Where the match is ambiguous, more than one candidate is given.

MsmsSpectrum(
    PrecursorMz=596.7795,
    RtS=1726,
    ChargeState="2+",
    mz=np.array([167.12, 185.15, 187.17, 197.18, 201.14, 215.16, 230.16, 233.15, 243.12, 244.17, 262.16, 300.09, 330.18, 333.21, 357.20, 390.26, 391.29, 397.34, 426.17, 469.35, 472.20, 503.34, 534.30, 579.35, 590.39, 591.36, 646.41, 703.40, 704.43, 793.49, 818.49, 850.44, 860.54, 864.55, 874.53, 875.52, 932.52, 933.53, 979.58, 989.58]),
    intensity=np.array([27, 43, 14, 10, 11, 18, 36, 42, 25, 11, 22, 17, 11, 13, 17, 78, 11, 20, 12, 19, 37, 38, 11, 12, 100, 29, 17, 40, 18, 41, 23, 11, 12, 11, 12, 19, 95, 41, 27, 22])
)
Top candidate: EMGGDISIGADK (99%)
Formula: C48H81N13O20S
Calculated mass: 1191.5442 Da
Precursor error: +0.2 ppm
Cleavages seen: 9 of 11
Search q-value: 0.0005
Order not fixed by the main ion series: E1-M2, D11-K12
What each peak is: 233.15 (a2); 243.12 (b2-H2O); 262.16 (y2); 300.09 (b3-H2O); 333.21 (y3); 357.20 (b4-H2O); 390.26 (y4); 391.29 (y4 13C); 472.20 (b5-H2O); 503.34 (y5); 590.39 (y6); 591.36 (y6 13C); 703.40 (y7); 704.43 (y7 13C); 818.49 (y8); 860.54 (b9); 875.52 (y9); 932.52 (y10); 933.53 (y10 13C)

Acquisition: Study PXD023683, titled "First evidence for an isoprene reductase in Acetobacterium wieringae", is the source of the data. Proteins were proteolysed with trypsin. Mass spectrometer: Orbitrap Fusion Lumos. Fragmentation method: HCD. Fragment m/z values are accurate only to about 0.5.